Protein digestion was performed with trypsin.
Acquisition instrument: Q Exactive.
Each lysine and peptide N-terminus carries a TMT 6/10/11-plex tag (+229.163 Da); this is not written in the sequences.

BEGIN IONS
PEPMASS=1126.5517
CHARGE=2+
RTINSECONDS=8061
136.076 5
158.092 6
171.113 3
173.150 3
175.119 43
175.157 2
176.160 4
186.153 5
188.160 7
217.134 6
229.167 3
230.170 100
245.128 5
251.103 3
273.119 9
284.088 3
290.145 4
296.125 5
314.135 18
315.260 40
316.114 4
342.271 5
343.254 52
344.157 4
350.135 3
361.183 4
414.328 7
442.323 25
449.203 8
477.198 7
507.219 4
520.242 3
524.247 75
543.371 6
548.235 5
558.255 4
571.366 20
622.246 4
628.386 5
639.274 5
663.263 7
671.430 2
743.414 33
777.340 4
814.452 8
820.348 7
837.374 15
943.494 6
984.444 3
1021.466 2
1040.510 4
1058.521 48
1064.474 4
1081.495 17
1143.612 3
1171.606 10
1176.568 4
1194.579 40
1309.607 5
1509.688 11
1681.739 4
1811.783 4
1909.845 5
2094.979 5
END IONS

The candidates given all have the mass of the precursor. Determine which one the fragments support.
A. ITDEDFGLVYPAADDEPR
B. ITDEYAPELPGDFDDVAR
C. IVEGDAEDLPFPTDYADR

C - IVEGDAEDLPFPTDYADR. Matched b and y fragment ions: 3 for A, 4 for B and 22 for C.

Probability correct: 0.99
Fragment matches: 136.076 (immonium Y); 158.092 (y1-NH3); 175.119 (y1); 217.134 (internal PF-CO); 230.170 (tag ion); 245.128 (internal PF); 273.119 (y2-NH3); 290.145 (y2); 296.125 (internal PTD-H2O); 314.135 (internal PTD); 315.260 (a1); 316.114 (internal DAE); 343.254 (b1); 344.157 (y3-NH3); 350.135 (internal DYA); 361.183 (y3); 414.328 (a2); 442.323 (b2); 477.198 (internal PTDY); 507.219 (y4-NH3); 524.247 (y4); 543.371 (a3); 548.235 (internal PTDYA); 558.255 (internal PFPTD); 571.366 (b3); 622.246 (y5-NH3); 628.386 (b4); 639.274 (y5); 663.263 (internal PTDYAD); 743.414 (b5); 814.452 (b6); 820.348 (y7-NH3); 837.374 (y7); 943.494 (b7); 984.444 (y8); 1040.510 (b8-H2O); 1058.521 (b8); 1064.474 (y9-NH3); 1081.495 (y9); 1143.612 (a9); 1171.606 (b9); 1176.568 (y10-H2O); 1194.579 (y10); 1309.607 (y11); 1509.688 (y13); 1681.739 (y15); 1909.845 (y17)